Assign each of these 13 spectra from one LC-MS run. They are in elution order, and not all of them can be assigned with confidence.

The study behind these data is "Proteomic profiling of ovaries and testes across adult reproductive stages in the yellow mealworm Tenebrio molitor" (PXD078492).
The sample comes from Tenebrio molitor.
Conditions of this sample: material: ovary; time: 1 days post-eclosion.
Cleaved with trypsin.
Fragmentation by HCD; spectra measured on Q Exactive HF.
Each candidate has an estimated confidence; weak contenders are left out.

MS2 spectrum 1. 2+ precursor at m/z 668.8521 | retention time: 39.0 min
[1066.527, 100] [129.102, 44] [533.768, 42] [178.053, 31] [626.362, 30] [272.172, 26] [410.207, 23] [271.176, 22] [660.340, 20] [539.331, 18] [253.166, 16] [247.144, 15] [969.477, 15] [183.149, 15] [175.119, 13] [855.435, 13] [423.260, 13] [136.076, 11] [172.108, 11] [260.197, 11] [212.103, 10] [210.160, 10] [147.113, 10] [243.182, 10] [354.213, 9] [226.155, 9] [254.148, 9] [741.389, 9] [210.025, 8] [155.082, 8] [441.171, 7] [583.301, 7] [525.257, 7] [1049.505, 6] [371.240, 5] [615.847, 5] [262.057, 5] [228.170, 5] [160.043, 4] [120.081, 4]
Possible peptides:
* [+43.0058]-KVPNNDSPAVPR	probable
Residues whose order the peaks leave open: P8-A9
What each peak is: 172.11 is b1, 175.12 is y1, 212.10 is internal-PN, 243.18 is a2, 253.17 is b2-H2O, 254.15 is b2-NH3, 271.18 is b2, 272.17 is y2, 354.21 is y3-NH3, 371.24 is y3, 441.17 is internal-PNND, 525.26 is y10-NH3²⁺, 533.77 is y10²⁺, 539.33 is y5, 583.30 is y11²⁺, 626.36 is y6, 660.34 is precursor-NH3²⁺, 741.39 is y7, 855.44 is y8, 969.48 is y9, 1049.51 is y10-NH3, 1066.53 is y10

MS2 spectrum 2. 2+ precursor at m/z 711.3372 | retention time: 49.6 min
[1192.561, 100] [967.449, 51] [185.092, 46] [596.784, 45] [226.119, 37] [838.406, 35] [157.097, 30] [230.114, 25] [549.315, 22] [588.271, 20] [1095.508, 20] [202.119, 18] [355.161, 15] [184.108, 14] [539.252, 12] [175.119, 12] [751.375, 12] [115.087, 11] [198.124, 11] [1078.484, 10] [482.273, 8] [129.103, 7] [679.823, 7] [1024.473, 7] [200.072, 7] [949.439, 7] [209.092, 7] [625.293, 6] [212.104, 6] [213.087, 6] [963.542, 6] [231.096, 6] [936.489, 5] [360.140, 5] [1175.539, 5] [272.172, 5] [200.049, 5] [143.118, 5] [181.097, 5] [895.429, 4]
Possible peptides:
* [+57.0215]-ATPQESSDNFLR	likely
What each peak is: 175.12 is y1, 198.12 is internal-PQ-CO, 202.12 is a2, 212.10 is b2-H2O, 226.12 is internal-PQ, 230.11 is b2, 355.16 is internal-PQE, 539.25 is y9-H2O²⁺, 549.32 is y4, 588.27 is y10-NH3²⁺, 596.78 is y10²⁺, 751.38 is y6, 838.41 is y7, 949.44 is y8-H2O, 967.45 is y8, 1078.48 is y9-NH3, 1095.51 is y9, 1175.54 is y10-NH3, 1192.56 is y10

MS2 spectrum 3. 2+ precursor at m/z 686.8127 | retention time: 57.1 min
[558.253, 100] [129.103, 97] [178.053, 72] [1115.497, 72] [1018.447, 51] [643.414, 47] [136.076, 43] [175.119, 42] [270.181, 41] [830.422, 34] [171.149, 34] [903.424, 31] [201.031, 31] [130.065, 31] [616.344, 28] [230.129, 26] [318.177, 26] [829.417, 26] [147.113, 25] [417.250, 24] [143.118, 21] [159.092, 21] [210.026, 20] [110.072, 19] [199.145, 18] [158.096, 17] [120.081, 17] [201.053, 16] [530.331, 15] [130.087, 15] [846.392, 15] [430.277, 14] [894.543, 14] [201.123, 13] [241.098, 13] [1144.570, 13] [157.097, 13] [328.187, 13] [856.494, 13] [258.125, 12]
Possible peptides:
* WAPD[+57.0215]DDGEAIAR	unlikely
* WAPDD[+57.0215]DGEAIAR	unlikely
* WAPDDD[+57.0215]GEAIAR	unlikely
What each peak is, assuming the first: 159.09 is imm. W, 175.12 is y1, 230.13 is a2, 258.13 is b2, 430.28 is y4, 558.25 is y10²⁺, 616.34 is y6, 846.39 is y8, 1018.45 is y9, 1115.50 is y10

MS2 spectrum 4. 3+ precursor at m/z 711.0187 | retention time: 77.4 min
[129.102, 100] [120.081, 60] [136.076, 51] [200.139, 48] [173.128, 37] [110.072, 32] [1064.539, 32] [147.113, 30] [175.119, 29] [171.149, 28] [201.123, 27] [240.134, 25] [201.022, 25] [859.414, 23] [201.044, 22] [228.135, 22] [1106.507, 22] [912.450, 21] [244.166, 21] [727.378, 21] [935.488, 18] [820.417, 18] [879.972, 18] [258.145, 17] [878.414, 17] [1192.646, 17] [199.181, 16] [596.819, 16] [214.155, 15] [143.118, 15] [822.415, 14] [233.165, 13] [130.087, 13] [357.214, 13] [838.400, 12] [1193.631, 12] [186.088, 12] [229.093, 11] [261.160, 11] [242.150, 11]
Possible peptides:
* [+43.0058]-TLVVHADPDDLGQGGHELSK	possible
What each peak is: 110.07 is imm. H, 129.10 is y1-H2O, 130.09 is y1-NH3, 147.11 is y1, 240.13 is b2-H2O, 258.15 is b2, 357.21 is b3, 727.38 is y7, 838.40 is y16²⁺, 912.45 is y9, 1106.51 is b10

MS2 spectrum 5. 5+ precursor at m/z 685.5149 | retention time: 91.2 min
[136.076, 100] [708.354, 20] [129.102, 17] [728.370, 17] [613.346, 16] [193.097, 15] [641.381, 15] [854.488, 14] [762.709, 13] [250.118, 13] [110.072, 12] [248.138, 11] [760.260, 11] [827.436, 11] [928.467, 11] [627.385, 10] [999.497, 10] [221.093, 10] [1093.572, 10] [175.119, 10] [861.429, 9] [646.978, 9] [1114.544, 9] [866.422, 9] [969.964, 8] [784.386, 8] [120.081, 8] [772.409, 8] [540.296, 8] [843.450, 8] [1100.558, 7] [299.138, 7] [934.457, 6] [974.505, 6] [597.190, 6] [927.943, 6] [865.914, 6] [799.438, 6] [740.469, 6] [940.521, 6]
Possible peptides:
* YGSC[+57.0215]EYVNYYAIAHYHTTQC[+57.0215]LVDHTTVR picked at isotope +2	confident
Residues whose order the peaks leave open: Y1-G2, S3-E5, V7-Y9, A11-I12, H16-Q19, H24-V27
What each peak is: 110.07 is imm. H, 136.08 is imm. Y, 175.12 is y1, 193.10 is a2, 221.09 is b2, 597.19 is b5, 613.35 is y5, 646.98 is y16³⁺, 708.35 is y18³⁺, 728.37 is y6, 760.26 is b6, 762.71 is y19³⁺, 784.39 is y13²⁺, 827.44 is y7, 865.91 is y14²⁺, 866.42 is y14²⁺+i, 934.46 is y15²⁺, 940.52 is y8, 969.96 is y16²⁺, 1100.56 is y9

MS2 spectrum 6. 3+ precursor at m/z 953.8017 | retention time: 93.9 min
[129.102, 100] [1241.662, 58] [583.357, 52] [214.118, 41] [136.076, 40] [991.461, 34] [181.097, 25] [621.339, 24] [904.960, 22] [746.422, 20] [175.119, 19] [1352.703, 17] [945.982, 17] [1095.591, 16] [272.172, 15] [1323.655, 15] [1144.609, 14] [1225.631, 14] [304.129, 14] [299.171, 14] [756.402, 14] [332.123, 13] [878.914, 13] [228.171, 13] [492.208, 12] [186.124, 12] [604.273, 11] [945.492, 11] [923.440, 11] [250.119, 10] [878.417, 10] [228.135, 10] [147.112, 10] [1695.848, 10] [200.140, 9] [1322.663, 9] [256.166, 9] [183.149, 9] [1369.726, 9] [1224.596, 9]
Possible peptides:
* [+57.0215]-VGYDTSELKNPNDQPGGGNLYPTLPR	unlikely
What each peak is: 129.10 is a1, 136.08 is imm. Y, 175.12 is y1, 186.12 is a2, 200.14 is internal-NL-CO, 214.12 is b2, 228.14 is internal-NL, 272.17 is y2, 492.21 is b4, 583.36 is y5, 621.34 is y12²⁺, 746.42 is y6, 1144.61 is y11, 1241.66 is y12, 1323.66 is y24²⁺, 1352.70 is y13-NH3, 1369.73 is y13, 1695.85 is y16

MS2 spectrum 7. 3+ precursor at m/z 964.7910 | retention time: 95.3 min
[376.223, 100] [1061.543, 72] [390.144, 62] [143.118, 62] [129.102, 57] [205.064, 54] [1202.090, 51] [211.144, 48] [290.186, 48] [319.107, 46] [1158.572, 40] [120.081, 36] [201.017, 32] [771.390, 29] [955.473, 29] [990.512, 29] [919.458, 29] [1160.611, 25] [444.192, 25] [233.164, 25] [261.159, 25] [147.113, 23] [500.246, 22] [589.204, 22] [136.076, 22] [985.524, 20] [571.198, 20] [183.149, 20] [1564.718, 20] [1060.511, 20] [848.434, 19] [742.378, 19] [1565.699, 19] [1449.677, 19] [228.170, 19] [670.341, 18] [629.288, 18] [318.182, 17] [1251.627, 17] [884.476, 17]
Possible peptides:
* M[+15.9949]GNAVSPVAELNKDGDEYTLTSTSTFK picked at isotope +1	confident
From protein: Fatty acid-binding protein, muscle (GEV33_010106, A0A8J6HDJ3); Residues whose order the peaks leave open: M1-G2, P7-V8, A9-K13, G15-Y18, S22-F26
What each peak is: 120.08 is imm. F, 129.10 is y1-H2O, 136.08 is imm. Y, 147.11 is y1, 205.06 is b2, 319.11 is b3, 390.14 is b4, 670.34 is y6, 771.39 is y7, 884.48 is y8, 985.52 is y9, 1060.51 is y19²⁺, 1158.57 is y21²⁺, 1202.09 is y22²⁺, 1251.63 is y23²⁺, 1449.68 is y13, 1564.72 is y14

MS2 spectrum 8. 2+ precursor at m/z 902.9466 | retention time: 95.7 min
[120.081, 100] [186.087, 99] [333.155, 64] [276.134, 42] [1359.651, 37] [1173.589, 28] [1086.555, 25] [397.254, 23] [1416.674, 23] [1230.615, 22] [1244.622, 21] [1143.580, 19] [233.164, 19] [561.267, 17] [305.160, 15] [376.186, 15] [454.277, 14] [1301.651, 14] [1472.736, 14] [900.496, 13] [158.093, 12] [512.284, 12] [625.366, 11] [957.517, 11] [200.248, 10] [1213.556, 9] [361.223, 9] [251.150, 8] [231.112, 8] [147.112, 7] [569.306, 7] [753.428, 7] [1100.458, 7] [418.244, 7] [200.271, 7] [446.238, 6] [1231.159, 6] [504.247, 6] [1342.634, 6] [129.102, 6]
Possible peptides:
* [+57.0215]-AGFIDASGEFQLDHIK	likely
What each peak is: 120.08 is imm. F, 129.10 is y1-H2O, 147.11 is y1, 158.09 is a2, 186.09 is b2, 251.15 is internal-HI, 276.13 is internal-FQ, 305.16 is a3, 333.16 is b3, 376.19 is internal-FID, 397.25 is y3, 418.24 is a4, 446.24 is b4, 504.25 is internal-FQLD, 512.28 is y4, 561.27 is b5, 625.37 is y5, 753.43 is y6, 900.50 is y7, 1086.56 is y9, 1173.59 is y10, 1244.62 is y11, 1342.63 is y12-NH3, 1359.65 is y12, 1472.74 is y13

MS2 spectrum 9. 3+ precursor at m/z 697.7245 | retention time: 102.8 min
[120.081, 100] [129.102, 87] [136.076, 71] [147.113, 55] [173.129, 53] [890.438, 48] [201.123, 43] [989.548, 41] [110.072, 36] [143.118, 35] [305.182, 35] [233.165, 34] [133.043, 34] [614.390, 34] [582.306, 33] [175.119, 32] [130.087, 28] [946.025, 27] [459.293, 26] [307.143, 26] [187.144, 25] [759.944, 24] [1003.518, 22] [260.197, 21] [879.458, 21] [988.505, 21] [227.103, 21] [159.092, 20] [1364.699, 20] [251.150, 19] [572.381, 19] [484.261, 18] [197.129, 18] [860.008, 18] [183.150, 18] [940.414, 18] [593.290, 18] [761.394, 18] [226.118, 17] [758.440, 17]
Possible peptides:
* LSGDSLTVFH[+57.0215]HILPLVGTK	unlikely
* LSGDSLTVFHH[+57.0215]ILPLVGTK	unlikely
What each peak is, assuming the first: 110.07 is imm. H, 120.08 is imm. F, 129.10 is y1-H2O, 130.09 is y1-NH3, 147.11 is y1, 173.13 is a2, 201.12 is b2, 251.15 is internal-HI, 305.18 is y3, 614.39 is y6, 759.94 is y13²⁺, 860.01 is y15²⁺, 946.03 is y17²⁺, 989.55 is y18²⁺, 1364.70 is b12

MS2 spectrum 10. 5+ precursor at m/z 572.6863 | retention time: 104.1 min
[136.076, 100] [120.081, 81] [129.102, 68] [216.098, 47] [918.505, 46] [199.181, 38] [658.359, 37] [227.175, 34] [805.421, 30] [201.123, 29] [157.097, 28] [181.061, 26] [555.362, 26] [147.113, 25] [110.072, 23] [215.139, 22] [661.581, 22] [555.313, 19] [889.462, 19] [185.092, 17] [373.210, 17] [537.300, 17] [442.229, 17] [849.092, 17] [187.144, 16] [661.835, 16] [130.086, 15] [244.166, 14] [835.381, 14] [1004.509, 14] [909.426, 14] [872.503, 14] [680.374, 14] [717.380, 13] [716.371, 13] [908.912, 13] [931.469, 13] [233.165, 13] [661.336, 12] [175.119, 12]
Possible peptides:
* SQPSALEHFETSMRDPAFYQLFKK picked at isotope +2	possible
What each peak is: 110.07 is imm. H, 120.08 is imm. F, 129.10 is y1-H2O, 130.09 is y1-NH3, 136.08 is imm. Y, 147.11 is y1, 216.10 is b2, 849.09 is y21³⁺, 1004.51 is y16²⁺

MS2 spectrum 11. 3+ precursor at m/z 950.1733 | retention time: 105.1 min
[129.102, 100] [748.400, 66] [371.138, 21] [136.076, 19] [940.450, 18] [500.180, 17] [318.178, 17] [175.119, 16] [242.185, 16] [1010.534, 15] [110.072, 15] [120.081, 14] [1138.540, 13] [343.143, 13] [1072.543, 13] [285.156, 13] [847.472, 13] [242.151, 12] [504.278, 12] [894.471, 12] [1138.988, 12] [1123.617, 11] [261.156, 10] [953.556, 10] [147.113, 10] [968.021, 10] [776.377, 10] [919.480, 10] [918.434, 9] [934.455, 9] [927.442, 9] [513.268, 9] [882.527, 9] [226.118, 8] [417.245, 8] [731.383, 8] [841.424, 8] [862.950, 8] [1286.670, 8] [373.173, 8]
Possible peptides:
* IKNGILDQATIHEQYLYVPFSVGNK picked at isotope +1	confident
From protein: Apolipophorin (GEV33_014302, A0A8J6LD42); Residues whose order the peaks leave open: I1-K2, N3-A9, T10-Q14, P19-F20
What each peak is: 110.07 is imm. H, 120.08 is imm. F, 129.10 is y1-H2O, 136.08 is imm. Y, 147.11 is y1, 242.19 is b2, 261.16 is y2, 285.16 is internal-NGI, 318.18 is y3, 417.25 is y4, 504.28 is y5, 731.38 is y7-NH3, 748.40 is y7, 847.47 is y8, 862.95 is b15²⁺, 953.56 is b9, 1010.53 is y9, 1123.62 is y10, 1286.67 is y11

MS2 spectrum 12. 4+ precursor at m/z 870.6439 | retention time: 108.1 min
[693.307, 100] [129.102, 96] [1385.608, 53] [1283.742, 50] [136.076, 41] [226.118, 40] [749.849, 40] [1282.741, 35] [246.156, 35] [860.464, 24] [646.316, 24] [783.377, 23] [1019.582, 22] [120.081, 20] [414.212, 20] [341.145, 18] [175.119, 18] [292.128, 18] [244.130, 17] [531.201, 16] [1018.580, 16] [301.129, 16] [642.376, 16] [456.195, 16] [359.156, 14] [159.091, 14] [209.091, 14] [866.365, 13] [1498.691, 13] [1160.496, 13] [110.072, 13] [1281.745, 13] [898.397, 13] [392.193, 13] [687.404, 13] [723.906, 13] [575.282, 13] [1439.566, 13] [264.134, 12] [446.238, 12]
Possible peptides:
* DKDGDGFMDTEEVKNWILPQDFDHAEAEAR picked at isotope +1	probable
From protein: Reticulocalbin-3 (GEV33_013324, A0A8J6L2S1); Residues whose order the peaks leave open: D1-K2, G4-D5, G6-V13, K14-I17, P19-Q20, D21-F22, A27-E28
What each peak is: 110.07 is imm. H, 120.08 is imm. F, 159.09 is imm. W, 175.12 is y1, 226.12 is b2-H2O, 244.13 is b2, 246.16 is y2, 301.13 is internal-NW, 341.15 is b3-H2O, 359.16 is b3, 392.19 is y7²⁺, 414.21 is internal-NWI, 446.24 is y4, 531.20 is b5, 575.28 is y5, 646.32 is y6, 693.31 is y12²⁺, 749.85 is y13²⁺, 783.38 is y7, 898.40 is y8, 1160.50 is y10, 1385.61 is y12, 1439.57 is b13, 1498.69 is y13

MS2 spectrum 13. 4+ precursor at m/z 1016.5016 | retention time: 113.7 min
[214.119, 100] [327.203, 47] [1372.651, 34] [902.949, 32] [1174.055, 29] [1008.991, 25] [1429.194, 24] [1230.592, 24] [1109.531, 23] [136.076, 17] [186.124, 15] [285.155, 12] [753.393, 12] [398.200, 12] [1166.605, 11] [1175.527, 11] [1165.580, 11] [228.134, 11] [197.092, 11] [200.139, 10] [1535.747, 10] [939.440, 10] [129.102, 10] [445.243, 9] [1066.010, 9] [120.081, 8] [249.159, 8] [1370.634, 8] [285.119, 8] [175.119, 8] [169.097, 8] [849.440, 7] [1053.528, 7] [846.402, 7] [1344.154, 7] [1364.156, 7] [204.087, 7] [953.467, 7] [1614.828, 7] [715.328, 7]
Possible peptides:
* VNLYSEDGINVLGNLIESNPDSPDRHYYGALHVYAR picked at isotope +2	probable
From protein: Uncharacterized protein (GEV33_014425, A0A8J6H507); Residues whose order the peaks leave open: V1-N2, Y4-I9, N10-V11, N14-L15, P20-D21, S22-D24, R25-A35
What each peak is: 136.08 is imm. Y, 175.12 is y1, 186.12 is a2, 197.09 is b2-NH3, 200.14 is internal-NL-CO, 214.12 is b2, 228.13 is internal-NL, 285.16 is internal-GIN, 327.20 is b3, 753.39 is y12²⁺, 902.95 is y15²⁺, 1008.99 is y17²⁺, 1066.01 is y18²⁺, 1109.53 is y19²⁺, 1174.06 is y20²⁺, 1230.59 is y21²⁺, 1344.15 is y23²⁺, 1364.16 is y24-NH3²⁺, 1372.65 is y24²⁺, 1429.19 is y25²⁺, 1535.75 is y27²⁺